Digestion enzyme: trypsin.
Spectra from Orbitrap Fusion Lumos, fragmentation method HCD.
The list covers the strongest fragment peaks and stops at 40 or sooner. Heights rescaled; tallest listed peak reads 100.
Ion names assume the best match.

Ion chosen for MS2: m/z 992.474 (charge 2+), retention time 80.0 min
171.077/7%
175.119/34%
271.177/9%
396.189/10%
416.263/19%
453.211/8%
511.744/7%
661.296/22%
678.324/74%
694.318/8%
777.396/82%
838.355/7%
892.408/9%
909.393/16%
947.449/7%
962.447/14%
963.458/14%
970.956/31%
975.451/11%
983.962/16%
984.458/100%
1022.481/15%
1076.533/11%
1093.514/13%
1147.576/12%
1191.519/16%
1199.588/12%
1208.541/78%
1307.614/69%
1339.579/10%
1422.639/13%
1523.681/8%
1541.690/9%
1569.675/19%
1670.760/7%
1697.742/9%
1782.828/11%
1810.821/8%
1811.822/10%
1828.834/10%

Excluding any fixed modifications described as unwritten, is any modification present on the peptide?
Yes, this peptide has carbamidomethylation on C7.

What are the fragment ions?
175.119 -> y1, 416.263 -> y3, 777.396 -> y6, 678.324 -> b6, 838.355 -> b7, 909.393 -> b8, 1022.481 -> b9, 511.744 -> b9++, 1093.514 -> b10, 271.177 -> y2-NH3, 1810.821 -> y16-NH3, 661.296 -> b6-NH3, 983.962 -> prec-NH3++, 1811.822 -> y16-NH3 isotope

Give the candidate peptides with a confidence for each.
1) RGTFTDC(+57.02)ALANMTEQIR - firm, 99%

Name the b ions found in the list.
b6, b7, b8, b9 and b10.